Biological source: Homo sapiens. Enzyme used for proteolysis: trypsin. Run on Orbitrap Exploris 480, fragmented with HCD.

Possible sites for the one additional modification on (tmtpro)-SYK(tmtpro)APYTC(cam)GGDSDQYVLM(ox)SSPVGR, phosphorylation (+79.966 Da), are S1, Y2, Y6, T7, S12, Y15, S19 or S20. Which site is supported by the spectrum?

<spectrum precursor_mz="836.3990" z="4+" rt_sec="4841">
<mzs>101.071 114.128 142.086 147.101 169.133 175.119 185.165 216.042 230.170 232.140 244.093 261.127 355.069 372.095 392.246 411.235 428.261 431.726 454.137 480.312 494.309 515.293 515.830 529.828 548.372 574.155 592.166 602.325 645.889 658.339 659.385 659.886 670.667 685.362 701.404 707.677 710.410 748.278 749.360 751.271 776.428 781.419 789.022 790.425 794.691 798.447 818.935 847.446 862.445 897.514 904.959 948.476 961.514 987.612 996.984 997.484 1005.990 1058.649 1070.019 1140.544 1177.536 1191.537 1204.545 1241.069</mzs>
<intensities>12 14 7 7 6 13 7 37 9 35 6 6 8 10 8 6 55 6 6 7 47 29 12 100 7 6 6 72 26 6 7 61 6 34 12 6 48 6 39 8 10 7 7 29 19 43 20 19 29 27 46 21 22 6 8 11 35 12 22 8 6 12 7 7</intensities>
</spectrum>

Modified at Y15: (tmtpro)-SYK(tmtpro)APYTC(cam)GGDSDQY(ph)VLM(ox)SSPVGR. Ion evidence (b12(2+) at 948.476, b13(2+) at 1005.990 and b14(2+) at 1070.019) fits Y15, not S12. A modification at Y15 accounts for y6 at 602.325, y7 at 749.360 and y8 at 862.445, whereas one at S19 does not. Y15, not S20, is consistent with y5 at 515.293, y6 at 602.325 and y7 at 749.360.

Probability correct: 0.99
Identified fragments:
101.071 Q immonium
175.119 y1
216.042 Y(ph) immonium
232.140 y2
244.093 internal-DQ
261.127 internal-LM(ox)
372.095 internal-QY(ph)
392.246 b1
411.235 y4-17
428.261 y4
431.726 y8(2+)
494.309 b3(2+)
515.293 y5
529.828 b4(2+)
574.155 internal-SDQY(ph)
602.325 y6
659.886 b6(2+)
685.362 y7-64
701.404 b7-18(2+)
710.410 b7(2+)
749.360 y7
781.419 b8-18(2+)
790.425 b8(2+)
798.447 y8-64
818.935 b9(2+)
847.446 b10(2+)
862.445 y8
897.514 y9-64
904.959 b11(2+)
948.476 b12(2+)
961.514 y9
987.612 b3
996.984 b13-18(2+)
997.484 b13-17(2+)
1005.990 b13(2+)
1058.649 b4
1070.019 b14(2+)
1140.544 y10-64
1191.537 b15(2+)
1204.545 y10
1241.069 b16(2+)